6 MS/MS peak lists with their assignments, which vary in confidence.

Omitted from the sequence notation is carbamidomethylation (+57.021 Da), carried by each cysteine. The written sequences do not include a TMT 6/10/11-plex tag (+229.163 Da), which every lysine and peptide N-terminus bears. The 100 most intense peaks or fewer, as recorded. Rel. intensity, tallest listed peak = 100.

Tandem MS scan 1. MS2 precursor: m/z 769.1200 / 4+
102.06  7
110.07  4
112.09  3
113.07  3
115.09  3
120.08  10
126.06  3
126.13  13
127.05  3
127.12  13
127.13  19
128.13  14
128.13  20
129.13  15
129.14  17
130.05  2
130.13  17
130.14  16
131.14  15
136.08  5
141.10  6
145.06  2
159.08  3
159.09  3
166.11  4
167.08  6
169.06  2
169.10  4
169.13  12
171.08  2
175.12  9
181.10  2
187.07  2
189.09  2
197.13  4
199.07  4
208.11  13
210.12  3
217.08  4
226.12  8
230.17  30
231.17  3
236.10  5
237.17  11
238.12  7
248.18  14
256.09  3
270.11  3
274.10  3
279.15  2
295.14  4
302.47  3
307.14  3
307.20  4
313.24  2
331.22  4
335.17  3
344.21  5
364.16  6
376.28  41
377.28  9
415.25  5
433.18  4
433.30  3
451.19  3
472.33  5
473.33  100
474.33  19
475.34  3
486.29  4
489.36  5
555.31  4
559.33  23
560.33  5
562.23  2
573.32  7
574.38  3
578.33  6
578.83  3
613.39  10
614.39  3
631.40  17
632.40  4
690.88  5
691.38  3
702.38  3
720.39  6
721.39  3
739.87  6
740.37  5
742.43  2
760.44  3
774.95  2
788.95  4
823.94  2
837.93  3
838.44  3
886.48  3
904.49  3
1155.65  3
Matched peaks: 102.06 is E immonium, 112.09 is R-NH3 immonium, 120.08 is F immonium, 126.13 is reporter ion, 127.05 is int GS-H2O, 127.12 is reporter ion, 127.13 is reporter ion, 128.13 is reporter ion, 128.13 is reporter ion, 129.13 is reporter ion, 129.14 is reporter ion, 130.13 is reporter ion, 130.14 is reporter ion, 131.14 is reporter ion, 141.10 is int PA-CO, 145.06 is int GS, 159.08 is int AS, 169.06 is int EG-H2O, 169.10 is int PA, 169.13 is int PV-CO, 187.07 is int EG, 189.09 is int SE-CO, 197.13 is int PV, 199.07 is int SE-H2O, 217.08 is int SE, 226.12 is int PQ, 230.17 is whole tag, 231.17 is whole tag isotope, 237.17 is y2 2+, 256.09 is int GSE-H2O, 274.10 is int GSE, 307.20 is y4-H2O 2+, 344.21 is b1, 376.28 is y1, 377.28 is y1 isotope, 415.25 is b2, 473.33 is y2, 474.33 is y2 isotope, 475.34 is y2 2nd isotope, 486.29 is b3, 555.31 is b4-H2O, 573.32 is b4, 574.38 is y3, 578.33 is b9-H3PO4 2+, 578.83 is b9-H3PO4 2+ isotope, 613.39 is y4-H2O, 614.39 is y4-H2O isotope, 631.40 is y4, 632.40 is y4 isotope, 690.88 is b11-H3PO4 2+, 691.38 is b11-H3PO4 2+ isotope, 702.38 is b5-H2O, 720.39 is b5, 721.39 is b5 isotope, 739.87 is b11 2+, 740.37 is b11 2+ isotope, 742.43 is y5-H2O, 760.44 is y5, 788.95 is b13-H3PO4 2+, 837.93 is b13 2+, 838.44 is b13 2+ isotope, 886.48 is y7-H2O, 904.49 is y7, 1155.65 is b9-H3PO4
Potential peptides:
1) NAASFPLRS[Phospho]PQPVCS[Phospho]PAGSEGTPK 95%
2) NAASFPLRS[Phospho]PQPVCSPAGS[Phospho]EGTPK 5%
Elemental formula: C121[13C]8H209N33[15N]2O45P2S
Precursor error: -1.2 ppm
Bond coverage: 13 of 23

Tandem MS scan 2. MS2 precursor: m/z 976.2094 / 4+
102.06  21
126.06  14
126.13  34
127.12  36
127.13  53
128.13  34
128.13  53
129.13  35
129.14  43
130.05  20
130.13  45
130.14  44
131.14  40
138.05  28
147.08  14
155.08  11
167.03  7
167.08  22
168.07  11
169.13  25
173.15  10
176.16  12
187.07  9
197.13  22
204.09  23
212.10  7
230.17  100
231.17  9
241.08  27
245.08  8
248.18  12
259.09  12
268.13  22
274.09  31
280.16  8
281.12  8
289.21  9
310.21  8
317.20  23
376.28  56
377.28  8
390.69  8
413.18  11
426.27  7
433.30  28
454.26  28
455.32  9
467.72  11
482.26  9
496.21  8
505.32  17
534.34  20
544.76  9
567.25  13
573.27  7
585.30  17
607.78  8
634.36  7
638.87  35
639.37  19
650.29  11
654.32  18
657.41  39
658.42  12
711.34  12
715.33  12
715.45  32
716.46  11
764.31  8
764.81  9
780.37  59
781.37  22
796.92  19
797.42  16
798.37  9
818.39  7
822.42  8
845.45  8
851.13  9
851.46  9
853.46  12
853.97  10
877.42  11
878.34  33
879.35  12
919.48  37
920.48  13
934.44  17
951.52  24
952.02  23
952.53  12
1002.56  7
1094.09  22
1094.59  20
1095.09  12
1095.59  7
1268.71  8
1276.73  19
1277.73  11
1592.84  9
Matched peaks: none
Potential peptides: none found

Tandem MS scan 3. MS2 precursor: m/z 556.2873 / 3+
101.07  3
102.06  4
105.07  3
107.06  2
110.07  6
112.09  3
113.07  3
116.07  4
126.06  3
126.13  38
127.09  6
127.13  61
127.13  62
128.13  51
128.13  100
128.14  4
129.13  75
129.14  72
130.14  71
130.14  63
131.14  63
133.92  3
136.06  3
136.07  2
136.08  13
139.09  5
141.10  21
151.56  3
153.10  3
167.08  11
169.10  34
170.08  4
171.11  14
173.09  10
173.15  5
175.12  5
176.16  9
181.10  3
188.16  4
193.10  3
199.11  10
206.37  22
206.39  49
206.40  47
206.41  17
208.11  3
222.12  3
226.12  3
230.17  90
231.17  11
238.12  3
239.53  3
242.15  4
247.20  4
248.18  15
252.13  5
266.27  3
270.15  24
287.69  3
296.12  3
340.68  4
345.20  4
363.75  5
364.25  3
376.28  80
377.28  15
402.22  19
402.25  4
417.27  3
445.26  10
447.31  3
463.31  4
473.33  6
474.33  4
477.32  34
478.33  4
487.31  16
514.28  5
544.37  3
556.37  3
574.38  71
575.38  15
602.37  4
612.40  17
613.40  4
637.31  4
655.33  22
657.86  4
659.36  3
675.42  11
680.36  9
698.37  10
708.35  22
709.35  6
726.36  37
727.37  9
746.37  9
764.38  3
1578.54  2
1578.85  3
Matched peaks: 126.13 is reporter ion, 127.13 is reporter ion, 127.13 is reporter ion, 128.13 is reporter ion, 128.13 is reporter ion, 128.14 is reporter ion, 129.13 is reporter ion, 129.14 is reporter ion, 130.14 is reporter ion, 130.14 is reporter ion, 131.14 is reporter ion, 230.17 is whole tag, 231.17 is whole tag isotope, 252.13 is int PAT-H2O, 270.15 is int PAT, 287.69 is y3 2+, 345.20 is b1, 376.28 is y1, 377.28 is y1 isotope, 402.22 is b2, 477.32 is y2, 478.33 is y2 isotope, 556.37 is y3-H2O, 574.38 is y3, 575.38 is y3 isotope, 655.33 is b5-H3PO4, 675.42 is y4, 726.36 is b6-H3PO4, 727.37 is b6-H3PO4 isotope
Potential peptides:
1) DGPSS[Phospho]APATPTK 65%
2) DGPS[Phospho]SAPATPTK 35%

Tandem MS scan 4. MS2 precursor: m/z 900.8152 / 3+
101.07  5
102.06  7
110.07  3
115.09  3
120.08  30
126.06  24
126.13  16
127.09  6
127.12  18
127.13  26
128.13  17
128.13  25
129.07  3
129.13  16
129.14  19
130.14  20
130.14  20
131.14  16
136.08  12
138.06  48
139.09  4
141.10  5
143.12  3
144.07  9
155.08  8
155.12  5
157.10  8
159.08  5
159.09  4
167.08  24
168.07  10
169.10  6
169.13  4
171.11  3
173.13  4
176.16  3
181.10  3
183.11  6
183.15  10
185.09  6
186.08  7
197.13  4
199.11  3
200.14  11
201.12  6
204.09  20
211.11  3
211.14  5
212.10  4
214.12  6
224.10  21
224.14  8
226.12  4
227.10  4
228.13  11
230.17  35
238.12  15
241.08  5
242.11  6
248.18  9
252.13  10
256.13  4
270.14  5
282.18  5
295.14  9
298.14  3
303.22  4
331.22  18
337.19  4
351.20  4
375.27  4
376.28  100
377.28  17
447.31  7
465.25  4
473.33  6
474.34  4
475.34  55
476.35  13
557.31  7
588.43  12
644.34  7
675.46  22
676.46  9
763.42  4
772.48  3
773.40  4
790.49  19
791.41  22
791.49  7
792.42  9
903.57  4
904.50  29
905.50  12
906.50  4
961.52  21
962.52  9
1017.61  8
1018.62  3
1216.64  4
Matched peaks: none
Potential peptides: no confident match

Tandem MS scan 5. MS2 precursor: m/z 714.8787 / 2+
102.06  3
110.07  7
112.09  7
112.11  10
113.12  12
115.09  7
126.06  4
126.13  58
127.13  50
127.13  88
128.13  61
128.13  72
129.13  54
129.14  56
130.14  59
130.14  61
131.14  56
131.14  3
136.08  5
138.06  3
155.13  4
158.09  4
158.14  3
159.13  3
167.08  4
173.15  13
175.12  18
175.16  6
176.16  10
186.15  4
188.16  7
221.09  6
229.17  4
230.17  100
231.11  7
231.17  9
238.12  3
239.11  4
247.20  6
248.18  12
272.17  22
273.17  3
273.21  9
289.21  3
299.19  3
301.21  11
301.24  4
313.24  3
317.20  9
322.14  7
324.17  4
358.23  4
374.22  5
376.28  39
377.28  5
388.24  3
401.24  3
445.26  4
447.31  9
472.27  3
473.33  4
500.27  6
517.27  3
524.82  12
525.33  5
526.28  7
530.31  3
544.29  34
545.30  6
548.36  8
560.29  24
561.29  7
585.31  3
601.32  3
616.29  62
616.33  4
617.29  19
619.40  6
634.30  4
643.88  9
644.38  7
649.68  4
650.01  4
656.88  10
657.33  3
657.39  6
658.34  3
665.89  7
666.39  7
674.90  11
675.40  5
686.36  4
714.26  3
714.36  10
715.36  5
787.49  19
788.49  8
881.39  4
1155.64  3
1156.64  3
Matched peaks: 126.13 is reporter ion, 127.13 is reporter ion, 127.13 is reporter ion, 128.13 is reporter ion, 128.13 is reporter ion, 129.13 is reporter ion, 129.14 is reporter ion, 130.14 is reporter ion, 130.14 is reporter ion, 131.14 is reporter ion, 131.14 is reporter ion, 230.17 is whole tag, 231.17 is whole tag isotope, 289.21 is a1, 317.20 is b1, 374.22 is b2, 376.28 is y1, 377.28 is y1 isotope, 447.31 is y2, 544.29 is b4-H3PO4, 545.30 is b4-H3PO4 isotope, 548.36 is y3, 619.40 is y4, 665.89 is p-H3PO4 2+, 666.39 is p-H3PO4 2+ isotope, 787.49 is y6, 788.49 is y6 isotope, 881.39 is b7
Potential peptides:
1) SGTS[Phospho]PAATAK 98%
Elemental formula: C52[13C]8H104N13[15N]2O22P
Precursor error: +0.1 ppm
Bond coverage: 7 of 9

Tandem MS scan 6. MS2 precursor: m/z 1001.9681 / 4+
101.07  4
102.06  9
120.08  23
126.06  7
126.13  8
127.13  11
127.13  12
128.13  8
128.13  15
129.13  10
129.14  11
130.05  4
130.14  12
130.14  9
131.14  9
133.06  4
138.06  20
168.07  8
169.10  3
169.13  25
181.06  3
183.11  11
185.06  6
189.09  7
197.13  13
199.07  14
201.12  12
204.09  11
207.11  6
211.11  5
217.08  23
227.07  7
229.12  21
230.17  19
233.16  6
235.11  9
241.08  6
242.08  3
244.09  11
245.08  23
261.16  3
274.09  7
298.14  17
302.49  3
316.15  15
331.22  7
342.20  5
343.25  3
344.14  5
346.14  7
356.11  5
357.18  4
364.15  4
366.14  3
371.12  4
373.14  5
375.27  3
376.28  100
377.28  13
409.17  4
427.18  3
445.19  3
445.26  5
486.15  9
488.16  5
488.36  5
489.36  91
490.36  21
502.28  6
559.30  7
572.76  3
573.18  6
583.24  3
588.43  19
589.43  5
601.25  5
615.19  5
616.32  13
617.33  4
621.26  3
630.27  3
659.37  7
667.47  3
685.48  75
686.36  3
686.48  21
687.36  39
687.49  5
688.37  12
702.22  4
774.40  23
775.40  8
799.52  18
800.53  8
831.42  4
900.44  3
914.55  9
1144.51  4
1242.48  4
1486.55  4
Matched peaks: 101.07 is Q immonium, 102.06 is E immonium, 120.08 is F immonium, 126.13 is reporter ion, 127.13 is reporter ion, 127.13 is reporter ion, 128.13 is reporter ion, 128.13 is reporter ion, 129.13 is reporter ion, 129.14 is reporter ion, 130.14 is reporter ion, 130.14 is reporter ion, 131.14 is reporter ion, 169.13 is int PV-CO, 189.09 is int SE-CO, 197.13 is int PV, 199.07 is int SE-H2O, 201.12 is int EV-CO, 207.11 is int SF-CO, 211.11 is int EV-H2O, 217.08 is int SE, 227.07 is int DE-H2O, 229.12 is int EV, 230.17 is whole tag, 233.16 is int FI-CO, 235.11 is int SF, 244.09 is int DQ, 245.08 is int DE, 261.16 is int FI, 298.14 is int EVS-H2O, 316.15 is int EVS, 331.22 is b1, 342.20 is int ILD, 343.25 is y4 2+, 344.14 is int DEV, 346.14 is int ESF-H2O, 357.18 is int LDQ, 364.15 is int ESF, 373.14 is int DQE, 376.28 is y1, 377.28 is y1 isotope, 445.19 is int EVSE, 445.26 is b3, 488.16 is int DQED, 489.36 is y2, 490.36 is y2 isotope, 502.28 is b4, 559.30 is b5, 588.43 is y3, 589.43 is y3 isotope, 616.32 is b6, 617.33 is b6 isotope, 659.37 is a7, 667.47 is y4-H2O, 685.48 is y4, 686.48 is y4 isotope, 687.36 is b7, 687.49 is y4 2nd isotope, 688.37 is b7 isotope, 774.40 is b8, 775.40 is b8 isotope, 799.52 is y5, 800.53 is y5 isotope, 831.42 is b9, 900.44 is b10-H3PO4, 914.55 is y6, 1144.51 is b12-H3PO4, 1242.48 is b12, 1486.55 is b14
Potential peptides:
1) TGGGGGASGS[Phospho]DEDEVSEVESFILDQEDLDNPVLK picked at isotope +1 90%
2) TGGGGGASGS[Phospho]DEDEVSEVESFILDQ[Deamidated]EDLDNPVLK 5%
Elemental formula: C160[13C]8H266N39[15N]2O69P
Bond coverage: 16 of 33

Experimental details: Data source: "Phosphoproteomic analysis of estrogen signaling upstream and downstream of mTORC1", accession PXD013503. The biological source of the sample is Homo sapiens. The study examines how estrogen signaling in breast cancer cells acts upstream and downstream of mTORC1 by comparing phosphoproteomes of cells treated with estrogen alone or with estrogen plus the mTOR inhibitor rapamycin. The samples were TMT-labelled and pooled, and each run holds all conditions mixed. The measurements were made on Q Exactive.